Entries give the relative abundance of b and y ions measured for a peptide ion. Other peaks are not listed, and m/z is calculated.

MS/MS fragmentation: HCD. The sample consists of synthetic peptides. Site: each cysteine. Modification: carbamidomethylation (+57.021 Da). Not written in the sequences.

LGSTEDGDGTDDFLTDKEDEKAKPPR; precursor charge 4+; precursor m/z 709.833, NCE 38
171.113 = 4197 = b2;
175.119 = 5977 = y1;
249.163 = 923 = y4++;
258.145 = 1777 = b3;
272.172 = 977 = y2;
348.729 = 601 = y6++;
369.224 = 10000 = y3;
413.251 = 1093 = y7++;
497.319 = 2207 = y4;
568.357 = 3286 = y5;
599.333 = 1868 = y10++;
656.846 = 1730 = y11++;
696.452 = 1226 = y6;
707.370 = 3496 = y12++;
726.350 = 615 = y19+++;
763.912 = 1952 = y13++;
825.494 = 1023 = y7;
837.446 = 1081 = y14++;
908.414 = 667 = y25+++;
940.521 = 795 = y8;
952.473 = 807 = y16++;
1031.508 = 1469 = y18++;
1069.564 = 1416 = y9;
1413.733 = 803 = y12

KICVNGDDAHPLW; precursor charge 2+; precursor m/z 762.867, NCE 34
205.097 = 4536 = y1;
242.186 = 1970 = b2;
318.181 = 5799 = y2;
402.217 = 1325 = b3;
415.234 = 10000 = y3;
451.705 = 114 = b8++;
487.224 = 136 = b9++;
501.285 = 1189 = b4;
552.293 = 1022 = y4;
555.753 = 6037 = b10++;
604.280 = 1543 = b11++;
615.328 = 475 = b5;
623.330 = 1025 = y5;
660.822 = 941 = b12++;
672.350 = 178 = b6;
738.357 = 657 = y6;
787.377 = 790 = b7;
902.404 = 2109 = b8;
910.405 = 884 = y8;
973.441 = 4987 = b9;
1024.448 = 1691 = y9;
1110.500 = 4978 = b10;
1123.517 = 794 = y10;
1283.547 = 1156 = y11;
1396.631 = 175 = y12

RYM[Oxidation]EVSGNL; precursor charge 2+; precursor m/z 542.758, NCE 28
132.102 = 2379 = y1;
246.145 = 1638 = y2;
298.628 = 576 = b4++;
303.166 = 371 = y3;
320.172 = 307 = b2;
348.163 = 936 = b5++;
390.198 = 795 = y4;
391.679 = 2144 = b6++;
420.189 = 292 = b7++;
467.207 = 1132 = b3;
477.211 = 322 = b8++;
489.267 = 86 = y5;
596.250 = 3701 = b4;
695.318 = 10000 = b5;
765.345 = 256 = y7;
782.350 = 4810 = b6;
839.372 = 4678 = b7;
953.415 = 6582 = b8

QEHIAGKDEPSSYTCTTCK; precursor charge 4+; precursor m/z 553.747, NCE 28
147.113 = 624 = y1;
255.123 = 330 = y4++;
258.108 = 153 = b2;
307.143 = 2053 = y2;
335.138 = 1910 = y5++;
369.181 = 103 = b10+++;
385.662 = 2328 = y6++;
395.167 = 895 = b3;
408.191 = 3047 = y3;
427.202 = 118 = b12+++;
467.194 = 503 = y7++;
481.556 = 130 = b13+++;
504.741 = 536 = b9++;
508.251 = 650 = b4;
509.239 = 8481 = y4;
515.239 = 469 = b14+++;
545.233 = 7471 = y14+++;
553.267 = 4709 = b10++;
579.289 = 1177 = b5;
596.783 = 839 = b11++;
602.752 = 122 = y10++;
636.310 = 423 = b6;
640.299 = 4817 = b12++;
669.269 = 10000 = y5;
695.307 = 523 = y18+++;
721.831 = 2778 = b13++;
770.317 = 7241 = y6;
772.355 = 1693 = b14++;
817.345 = 121 = y14++;
852.370 = 110 = b15++;
852.864 = 316 = y15++;
933.380 = 958 = y7;
1008.474 = 436 = b9;
1020.412 = 554 = y8

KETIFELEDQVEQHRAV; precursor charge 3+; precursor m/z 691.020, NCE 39
118.086 = 578 = y1;
180.100 = 148 = b3++;
189.123 = 368 = y2;
241.645 = 663 = y4++;
258.145 = 2959 = b2;
345.224 = 4770 = y3;
359.193 = 1306 = b3;
370.196 = 338 = y6++;
419.730 = 221 = y7++;
472.277 = 1905 = b4;
482.283 = 6128 = y4;
483.759 = 163 = y8++;
541.273 = 407 = y9++;
605.794 = 348 = y10++;
610.342 = 6416 = y5;
617.304 = 197 = b10++;
619.345 = 1261 = b5;
662.336 = 415 = y11++;
726.857 = 208 = y12++;
731.359 = 658 = b12++;
739.385 = 10000 = y6;
748.388 = 2519 = b6;
800.392 = 249 = y13++;
838.453 = 4088 = y7;
861.472 = 1210 = b7;
966.512 = 2546 = y8;
990.514 = 639 = b8;
1081.538 = 2247 = y9;
1105.541 = 690 = b9;
1210.581 = 1821 = y10;
1233.600 = 272 = b10;
1323.665 = 786 = y11

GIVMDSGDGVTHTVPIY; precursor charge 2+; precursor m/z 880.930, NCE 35
171.113 = 10000 = b2;
182.081 = 1680 = y1;
270.181 = 9849 = b3;
295.165 = 3486 = y2;
392.218 = 9150 = y3;
401.222 = 352 = b4;
491.286 = 519 = y4;
729.393 = 748 = y6;
775.329 = 265 = b8;
830.441 = 626 = y7;
832.351 = 271 = b9;
931.419 = 446 = b10;
986.531 = 560 = y9;
1032.467 = 335 = b11;
1158.579 = 628 = y11;
1169.526 = 1569 = b12;
1245.611 = 806 = y12;
1270.573 = 3076 = b13;
1360.638 = 928 = y13;
1369.642 = 1979 = b14;
1491.678 = 803 = y14;
1590.747 = 278 = y15